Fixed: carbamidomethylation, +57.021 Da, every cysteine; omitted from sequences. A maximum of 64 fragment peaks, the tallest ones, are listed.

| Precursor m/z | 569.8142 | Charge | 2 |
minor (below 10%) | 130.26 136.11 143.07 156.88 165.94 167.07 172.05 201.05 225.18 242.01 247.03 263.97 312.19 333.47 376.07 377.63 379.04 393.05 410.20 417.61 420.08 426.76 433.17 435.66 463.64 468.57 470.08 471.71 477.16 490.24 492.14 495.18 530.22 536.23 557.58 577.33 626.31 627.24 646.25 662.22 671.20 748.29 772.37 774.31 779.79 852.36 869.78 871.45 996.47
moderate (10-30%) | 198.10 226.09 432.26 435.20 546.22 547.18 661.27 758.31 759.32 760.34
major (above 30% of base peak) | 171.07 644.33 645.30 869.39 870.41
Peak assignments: 432.26 y4, 644.33 y6, 772.37 y7, 869.39 y8, 435.20 y8++, 171.07 b2, 495.18 b5, 530.22 y5-NH3, 626.31 y6-H2O, 852.36 y8-NH3, 477.16 b5-H2O, 143.07 a2, 433.17 y4 M+1, 645.30 y6 M+1
ID: VAVPQPDGTVR (secure)
Modifications: none | Molecular formula: C49H83N15O16 | Monoisotopic mass: 1137.6142 Da | Matched intensity: 45% | Bond coverage: 5 of 10 | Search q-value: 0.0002 | Protein match: Pyruvate/2-oxoglutarate dehydrogenase complex,dihydrolipoamide dehydrogenase (E3) component (Tery_2251, Q112U4) | Order not fixed by the main ion series: V1-A2, P6-D7, G8-R11

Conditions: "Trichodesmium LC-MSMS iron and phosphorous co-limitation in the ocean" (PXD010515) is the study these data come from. Sample from Trichodesmium erythraeum IMS101. Conditions of this sample: strain: IMS101. Protease: trypsin. These spectra were measured on Orbitrap Fusion. Fragment m/z values are accurate only to about 0.5.